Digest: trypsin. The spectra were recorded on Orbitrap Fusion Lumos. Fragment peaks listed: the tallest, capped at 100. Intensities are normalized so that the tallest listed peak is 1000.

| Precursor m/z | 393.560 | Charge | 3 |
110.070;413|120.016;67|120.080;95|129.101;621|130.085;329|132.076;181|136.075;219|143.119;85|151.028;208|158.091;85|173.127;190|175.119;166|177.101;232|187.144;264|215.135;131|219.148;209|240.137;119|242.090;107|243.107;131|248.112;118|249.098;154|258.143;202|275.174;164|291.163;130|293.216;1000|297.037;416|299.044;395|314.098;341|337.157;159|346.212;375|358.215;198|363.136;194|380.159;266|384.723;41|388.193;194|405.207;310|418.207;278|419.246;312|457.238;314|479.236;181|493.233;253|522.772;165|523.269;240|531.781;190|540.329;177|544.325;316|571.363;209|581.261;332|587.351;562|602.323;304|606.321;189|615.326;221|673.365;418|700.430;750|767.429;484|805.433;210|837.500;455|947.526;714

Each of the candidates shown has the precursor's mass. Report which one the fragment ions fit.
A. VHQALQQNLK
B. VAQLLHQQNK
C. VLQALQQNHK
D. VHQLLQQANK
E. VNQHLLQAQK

VNQHLLQAQK, choice E. The b and y ion matches total 1 for A, 1 for B, 1 for C, 0 for D and 7 for E.

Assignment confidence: 99%
Peak annotations:
y6	700.43
y1-H2O	129.10
y5	587.35
y7	837.50
immonium H	110.07
y3	346.21
y1-NH3	130.09
y4-NH3	457.24
y7²⁺	419.25
y2-NH3	258.14
y9-NH3²⁺	531.78
b4	479.24
y2	275.17